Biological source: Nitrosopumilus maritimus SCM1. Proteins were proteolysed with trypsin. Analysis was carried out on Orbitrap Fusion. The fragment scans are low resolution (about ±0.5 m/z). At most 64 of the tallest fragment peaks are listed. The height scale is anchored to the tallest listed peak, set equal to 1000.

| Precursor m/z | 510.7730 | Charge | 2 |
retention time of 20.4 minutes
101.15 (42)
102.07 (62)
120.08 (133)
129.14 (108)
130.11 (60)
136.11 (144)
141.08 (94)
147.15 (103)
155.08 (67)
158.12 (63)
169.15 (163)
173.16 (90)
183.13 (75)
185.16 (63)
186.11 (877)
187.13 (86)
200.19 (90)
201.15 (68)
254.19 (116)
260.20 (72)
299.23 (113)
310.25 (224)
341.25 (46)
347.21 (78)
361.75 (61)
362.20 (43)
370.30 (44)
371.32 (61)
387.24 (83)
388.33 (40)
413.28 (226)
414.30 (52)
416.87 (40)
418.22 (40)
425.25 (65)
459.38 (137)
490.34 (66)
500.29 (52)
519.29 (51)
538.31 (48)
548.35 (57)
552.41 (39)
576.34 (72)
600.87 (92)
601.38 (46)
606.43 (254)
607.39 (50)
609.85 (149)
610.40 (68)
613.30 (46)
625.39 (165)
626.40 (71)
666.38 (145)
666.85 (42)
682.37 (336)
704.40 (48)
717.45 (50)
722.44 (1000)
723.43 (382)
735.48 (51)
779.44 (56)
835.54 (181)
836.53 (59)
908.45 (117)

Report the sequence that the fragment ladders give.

For the precursor at m/z 510.7730 in charge state 2+, the neutral mass is 1019.531 Da.

Reading from the C-terminal end, the y series starts at water plus a proton (19.018):
y1 147.15: +128.13 = K/Q
y2 310.25: +163.10 = Y
y3 425.25: +115.00 = D
y4 538.31: +113.06 = L/I
y5 625.39: +87.08 = S
y6 722.44: +97.05 = P
y7 835.54: +113.10 = L/I
Remaining mass between the last y ion and MH+: 185.00 = a gap that may be A + N, or G + K/Q (this step gives no order)

Take a proton (1.007) as the start and read the b series from the N-terminus:
b2 186.11: +185.10 = a gap that may be A + N, or G + K/Q (this step gives no order)
b3 299.23: +113.12 = L/I

Combined: <gap 185.10>LPSLDY(K/Q). These steps give only the mass of each gap. Leu and Ile weigh the same, so both are written L.

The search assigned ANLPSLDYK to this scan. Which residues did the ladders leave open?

185.10: AN, 185.080 by calculation
Total: 1019.529 Da calculated, 1019.531 Da from the precursor.

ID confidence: 99%
Annotated peaks: [(129.14, "y1-18"), (136.11, "imm. Y"), (147.15, "y1"), (158.12, "a2"), (169.15, "b2-17"), (186.11, "b2"), (299.23, "b3"), (310.25, "y2"), (361.75, "y6^2"), (425.25, "y3"), (538.31, "y4"), (625.39, "y5"), (626.40, "y5 M+1"), (704.40, "y6-18"), (722.44, "y6"), (723.43, "y6 M+1"), (835.54, "y7"), (836.53, "y7 M+1")]